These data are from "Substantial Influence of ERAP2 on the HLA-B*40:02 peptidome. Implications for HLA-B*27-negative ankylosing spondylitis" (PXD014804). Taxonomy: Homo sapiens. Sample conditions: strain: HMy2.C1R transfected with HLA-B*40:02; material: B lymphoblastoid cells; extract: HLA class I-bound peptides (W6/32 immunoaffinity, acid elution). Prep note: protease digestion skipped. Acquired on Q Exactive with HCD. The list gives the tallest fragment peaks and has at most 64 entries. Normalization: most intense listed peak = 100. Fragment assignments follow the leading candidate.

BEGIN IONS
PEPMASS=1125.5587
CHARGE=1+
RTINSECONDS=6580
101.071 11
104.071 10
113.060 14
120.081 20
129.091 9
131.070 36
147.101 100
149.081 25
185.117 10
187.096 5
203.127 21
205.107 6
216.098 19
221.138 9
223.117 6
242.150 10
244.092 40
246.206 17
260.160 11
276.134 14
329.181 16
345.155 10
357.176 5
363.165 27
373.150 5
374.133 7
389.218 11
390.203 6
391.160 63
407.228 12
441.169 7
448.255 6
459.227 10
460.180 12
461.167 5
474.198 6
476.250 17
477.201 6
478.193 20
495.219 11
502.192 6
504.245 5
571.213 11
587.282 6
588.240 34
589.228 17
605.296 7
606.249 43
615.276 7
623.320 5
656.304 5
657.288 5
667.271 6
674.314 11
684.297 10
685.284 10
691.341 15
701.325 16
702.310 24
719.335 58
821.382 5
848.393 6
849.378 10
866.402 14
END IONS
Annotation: 260.16 y2 +QL | 407.23 y3 +F | 244.09 b2 +NE | 391.16 b3 +F | 478.19 b4 +S | 606.25 b5 +Q | 719.34 b6 +I | 866.40 b7 +F | 242.15 y2-H2O | 389.22 y3-H2O | 460.18 b4-H2O | 461.17 b4-NH3 | 588.24 b5-H2O | 589.23 b5-NH3 | 701.33 b6-H2O | 702.31 b6-NH3 | 848.39 b7-H2O | 849.38 b7-NH3 | 216.10 a2 | 363.17 a3 | 691.34 a6 | 276.13 FQ internal | 329.18 SQI internal | 476.25 FSQI internal | 101.07 immonium Q | 120.08 immonium F
Match: NEFSQIFQL
Posterior probability: 99%
Formula: C52H76N12O16
Monoisotopic mass: 1124.5502 Da
Error: +1.1 ppm
Backbone bonds with an ion: 6 of 8
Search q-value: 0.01
Source protein: Exportin-1 (XPO1, O14980)
Neutral mass: 1124.551 Da
Residues the ladder does not order: N1-E2, Q8-L9